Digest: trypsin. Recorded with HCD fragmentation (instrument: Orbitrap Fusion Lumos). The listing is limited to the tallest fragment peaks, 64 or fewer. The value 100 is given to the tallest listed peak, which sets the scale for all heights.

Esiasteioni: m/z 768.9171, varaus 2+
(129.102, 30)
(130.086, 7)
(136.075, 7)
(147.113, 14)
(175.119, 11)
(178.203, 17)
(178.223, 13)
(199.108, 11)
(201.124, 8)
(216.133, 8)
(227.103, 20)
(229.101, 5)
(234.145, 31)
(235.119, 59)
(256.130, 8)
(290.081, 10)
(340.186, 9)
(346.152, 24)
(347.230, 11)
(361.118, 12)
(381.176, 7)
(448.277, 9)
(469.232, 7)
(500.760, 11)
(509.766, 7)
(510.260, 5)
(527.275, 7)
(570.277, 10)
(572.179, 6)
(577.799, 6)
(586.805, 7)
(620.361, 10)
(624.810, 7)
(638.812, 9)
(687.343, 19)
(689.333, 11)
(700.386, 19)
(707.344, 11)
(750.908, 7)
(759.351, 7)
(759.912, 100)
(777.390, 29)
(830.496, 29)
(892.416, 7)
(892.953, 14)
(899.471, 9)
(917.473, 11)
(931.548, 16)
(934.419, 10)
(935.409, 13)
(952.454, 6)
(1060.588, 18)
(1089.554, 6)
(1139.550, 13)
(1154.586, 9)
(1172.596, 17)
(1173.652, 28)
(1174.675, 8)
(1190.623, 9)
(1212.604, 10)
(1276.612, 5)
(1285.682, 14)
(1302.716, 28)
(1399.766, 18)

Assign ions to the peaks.
147.11 [y1], 234.15 [y2], 347.23 [y3], 448.28 [y4], 620.36 [y6], 830.50 [y8], 931.55 [y9], 1060.59 [y10], 1302.72 [y12], 1399.77 [y13], 700.39 [y13^2+], 235.12 [b2], 707.34 [b6], 917.47 [b8], 509.77 [b9^2+], 1089.55 [b10], 129.10 [y1-H2O], 130.09 [y1-NH3], 216.13 [y2-H2O], 346.15 [b3-H2O], 689.33 [b6-H2O], 899.47 [b8-H2O], 500.76 [b9-H2O^2+], 1172.60 [b11-H2O], 586.81 [b11-H2O^2+], 1285.68 [b12-H2O], 759.91 [precursor-H2O^2+], 199.11 [internal TP], 201.12 [internal IS], 227.10 [internal PE], 340.19 [internal PEL], 469.23 [internal PELE], 570.28 [internal PELET]

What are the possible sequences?
HPELETPLTATISK
Assignment confidence: 0.99
Close rivals: n/a

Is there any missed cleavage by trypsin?
Zero.

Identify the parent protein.
Ig-like domain-containing protein (H9H2V9), residues 208 to 221; number of other genes with the same peptide: 1.

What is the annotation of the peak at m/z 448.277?
Identity of m/z 448.277: y4 - the last 4 residues (TISK), charge 1+.

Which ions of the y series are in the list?
y1, y2, y3, y4, y6, y8, y9, y10, y12 and y13.